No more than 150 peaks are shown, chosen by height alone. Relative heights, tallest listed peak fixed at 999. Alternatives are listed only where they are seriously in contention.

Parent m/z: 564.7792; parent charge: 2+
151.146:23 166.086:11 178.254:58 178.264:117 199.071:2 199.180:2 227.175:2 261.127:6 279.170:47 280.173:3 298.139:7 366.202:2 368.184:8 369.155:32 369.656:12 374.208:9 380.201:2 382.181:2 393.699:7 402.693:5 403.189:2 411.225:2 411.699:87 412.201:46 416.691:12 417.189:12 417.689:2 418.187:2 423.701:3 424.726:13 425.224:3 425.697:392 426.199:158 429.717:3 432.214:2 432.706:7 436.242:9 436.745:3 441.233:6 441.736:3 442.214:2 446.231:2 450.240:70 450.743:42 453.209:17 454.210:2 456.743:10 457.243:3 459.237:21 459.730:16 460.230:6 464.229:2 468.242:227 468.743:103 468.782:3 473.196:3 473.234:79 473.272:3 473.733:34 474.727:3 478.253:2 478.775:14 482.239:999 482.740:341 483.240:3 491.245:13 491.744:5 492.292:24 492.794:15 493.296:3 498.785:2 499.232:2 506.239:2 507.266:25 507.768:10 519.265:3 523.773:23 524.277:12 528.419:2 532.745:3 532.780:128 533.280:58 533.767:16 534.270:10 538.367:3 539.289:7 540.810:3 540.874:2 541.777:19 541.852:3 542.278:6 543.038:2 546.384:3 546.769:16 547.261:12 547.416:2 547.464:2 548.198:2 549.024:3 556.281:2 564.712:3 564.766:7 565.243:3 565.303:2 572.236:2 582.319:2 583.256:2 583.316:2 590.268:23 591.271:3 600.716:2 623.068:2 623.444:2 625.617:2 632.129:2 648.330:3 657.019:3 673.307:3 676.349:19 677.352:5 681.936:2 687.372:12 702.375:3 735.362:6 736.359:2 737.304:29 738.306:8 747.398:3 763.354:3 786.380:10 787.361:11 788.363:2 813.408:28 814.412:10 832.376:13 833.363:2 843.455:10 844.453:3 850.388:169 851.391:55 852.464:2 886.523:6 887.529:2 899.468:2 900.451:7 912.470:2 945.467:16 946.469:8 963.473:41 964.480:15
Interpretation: DTVHHM[Oxidation]LLF (0.99)
PTMs: oxidation on M6 | Chemical formula: C51H77N13O14S | Theoretical neutral mass: 1127.5434 Da | Precursor mass error: +0.4 ppm | Backbone bonds with an ion: 8 of 8 | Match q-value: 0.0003 | Neutral mass: 1127.544 Da | Stretches of unproven order: none
Fragment annotation: 166.09: y1+, 199.07: b2-H2O+, 199.18: LL-CO internal, 227.18: LL internal, 261.13: M[Oxidation]L internal, 279.17: y2+, 280.17: y2+ isotope, 298.14: b3-H2O+, 369.16: b6++, 369.66: b6++ isotope, 374.21: M[Oxidation]LL internal, 416.69: b7-H2O++, 417.19: b7-H2O++ isotope, 417.69: b7-H2O++ 2nd isotope, 425.70: b7++, 426.20: b7++ isotope, 453.21: b4+, 454.21: b4+ isotope, 456.74: y7++, 457.24: y7++ isotope, 473.23: b8-H2O++, 473.73: b8-H2O++ isotope, 482.24: b8++, 482.74: b8++ isotope, 483.24: b8++ 2nd isotope, 507.27: y8++, 507.77: y8++ isotope, 532.78: precursor-CH4SO++, 533.28: precursor-CH4SO++ isotope, 539.29: y4+, 590.27: b5+, 591.27: b5+ isotope, 673.31: b6-CH4SO+, 676.35: y5+, 677.35: y5+ isotope, 737.30: b6+, 738.31: b6+ isotope, 813.41: y6+, 814.41: y6+ isotope, 832.38: b7-H2O+, 850.39: b7+, 851.39: b7+ isotope, 899.47: b8-CH4SO+, 912.47: y7+, 945.47: b8-H2O+, 946.47: b8-H2O+ isotope, 963.47: b8+, 964.48: b8+ isotope

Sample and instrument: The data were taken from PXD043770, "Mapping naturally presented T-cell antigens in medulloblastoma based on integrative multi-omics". The biological material was derived from Homo sapiens. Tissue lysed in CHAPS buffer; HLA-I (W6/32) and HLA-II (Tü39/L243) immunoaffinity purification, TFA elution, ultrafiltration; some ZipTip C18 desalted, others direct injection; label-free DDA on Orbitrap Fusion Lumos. Recorded for this sample: material: brain tumor tissue; clinical group: medulloblastoma; extract: HLA class I immunoprecipitation (W6/32). The spectra come from peptides that were not subjected to protease digestion. Instrument = Orbitrap Fusion Lumos; fragmentation = CID.